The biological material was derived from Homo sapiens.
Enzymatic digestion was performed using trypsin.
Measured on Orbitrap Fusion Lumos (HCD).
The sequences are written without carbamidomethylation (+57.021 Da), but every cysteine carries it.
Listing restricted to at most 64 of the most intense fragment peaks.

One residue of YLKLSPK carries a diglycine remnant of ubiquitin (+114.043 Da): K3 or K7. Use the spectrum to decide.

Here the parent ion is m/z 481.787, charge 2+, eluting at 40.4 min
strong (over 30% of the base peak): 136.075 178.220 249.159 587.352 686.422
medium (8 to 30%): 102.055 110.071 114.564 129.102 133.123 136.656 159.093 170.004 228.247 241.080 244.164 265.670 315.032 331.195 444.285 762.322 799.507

Take y2 at 244.164, y3 at 331.195 and y4 at 444.285: this evidence fits K3 and not K7. K3 is the site: YLK(+114.04)LSPK.

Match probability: 0.99
Labelled peaks: [(244.16, "y2 +PK"), (331.20, "y3 +S"), (444.29, "y4 +L"), (686.42, "y5 +K(+114.04)"), (799.51, "y6 +L"), (129.10, "y1-H2O"), (249.16, "a2"), (136.08, "immonium Y")]